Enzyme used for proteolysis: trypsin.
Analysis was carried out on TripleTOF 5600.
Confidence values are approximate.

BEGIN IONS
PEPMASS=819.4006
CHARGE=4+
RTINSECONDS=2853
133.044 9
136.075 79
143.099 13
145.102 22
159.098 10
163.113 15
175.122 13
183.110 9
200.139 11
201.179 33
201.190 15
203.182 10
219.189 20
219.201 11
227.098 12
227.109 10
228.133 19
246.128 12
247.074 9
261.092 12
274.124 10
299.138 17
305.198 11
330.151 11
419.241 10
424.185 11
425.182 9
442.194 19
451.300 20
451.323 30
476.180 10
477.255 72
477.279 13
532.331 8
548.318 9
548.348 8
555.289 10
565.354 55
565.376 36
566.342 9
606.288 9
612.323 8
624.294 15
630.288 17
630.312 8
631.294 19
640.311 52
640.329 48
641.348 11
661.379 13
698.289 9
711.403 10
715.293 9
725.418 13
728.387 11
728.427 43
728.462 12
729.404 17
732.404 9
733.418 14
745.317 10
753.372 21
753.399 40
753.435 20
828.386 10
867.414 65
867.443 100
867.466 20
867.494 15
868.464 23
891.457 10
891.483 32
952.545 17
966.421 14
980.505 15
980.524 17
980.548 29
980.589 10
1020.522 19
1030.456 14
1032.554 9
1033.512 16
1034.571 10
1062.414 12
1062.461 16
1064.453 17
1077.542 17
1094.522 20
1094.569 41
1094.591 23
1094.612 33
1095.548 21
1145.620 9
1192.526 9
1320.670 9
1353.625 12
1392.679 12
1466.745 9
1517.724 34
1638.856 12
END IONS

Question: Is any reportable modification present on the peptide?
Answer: Yes (an iTRAQ 8-plex tag on the N-terminus, carbamidomethylation on C13 and an iTRAQ 8-plex tag on K22).

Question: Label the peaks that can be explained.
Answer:
Y immonium	136.075
y1+	451.323
int C[+57.0215]LSD	476.180
b2+	477.255
y2+	565.354
a3+	612.323
b3+	640.329
y3-NH3+	711.403
y3+	728.427
b4+	753.399
b5+	867.443
y4+	891.483
b6+	980.524
y5+	1020.522
b7-NH3+	1077.542
b7+	1094.569
b9+	1320.670
y8+	1353.625
b11-H2O+	1517.724

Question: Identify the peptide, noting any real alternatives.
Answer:
  [+304.2054]-GDYLNINPENTLC[+57.0215]LSDMEYYNK[+304.2054] [very high]

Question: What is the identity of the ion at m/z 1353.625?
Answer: At m/z 1353.625 the ion is y8+, which denotes the last 8 residues (SDMEYYNK), charge 1+.

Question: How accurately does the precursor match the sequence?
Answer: Error -1.5 ppm vs. calculated m/z 819.4019.

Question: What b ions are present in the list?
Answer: b2, b3, b4, b5, b6, b7 and b9.

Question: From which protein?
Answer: Serine carboxypeptidase-like (Ahy_A02g007117, A0A445EBW9), residues 259 to 280; number of other genes with the same peptide: 1.